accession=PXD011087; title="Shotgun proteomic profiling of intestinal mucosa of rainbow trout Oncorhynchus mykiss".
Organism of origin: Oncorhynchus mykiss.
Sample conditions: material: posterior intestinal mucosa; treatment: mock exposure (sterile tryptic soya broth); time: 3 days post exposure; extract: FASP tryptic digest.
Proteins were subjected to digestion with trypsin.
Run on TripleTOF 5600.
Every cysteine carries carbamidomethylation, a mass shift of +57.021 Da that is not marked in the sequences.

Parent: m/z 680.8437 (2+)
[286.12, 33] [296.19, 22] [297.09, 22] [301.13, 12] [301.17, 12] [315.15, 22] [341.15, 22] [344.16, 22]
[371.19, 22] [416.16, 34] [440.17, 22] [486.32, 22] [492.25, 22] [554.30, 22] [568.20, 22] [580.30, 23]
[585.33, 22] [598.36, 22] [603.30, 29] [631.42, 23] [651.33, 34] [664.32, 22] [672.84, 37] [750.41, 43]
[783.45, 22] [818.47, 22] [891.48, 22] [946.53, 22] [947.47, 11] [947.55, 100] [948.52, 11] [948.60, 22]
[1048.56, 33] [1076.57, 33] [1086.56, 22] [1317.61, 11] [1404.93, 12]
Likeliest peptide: NGNEPVVAFQASK (confidence 0.90)
Molecular formula: C59H93N17O20; Monoisotopic mass: 1359.6783 Da; Explained intensity: 13%; Bonds covered: 4 of 12; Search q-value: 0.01; Precursor neutral mass: 1359.673 Da; Residues whose order the peaks leave open: N1-N3, P5-V6, V7-A8, F9-K13
Labelled peaks: 286.12 is b3, 580.30 is y5, 750.41 is y7, 946.53 is y9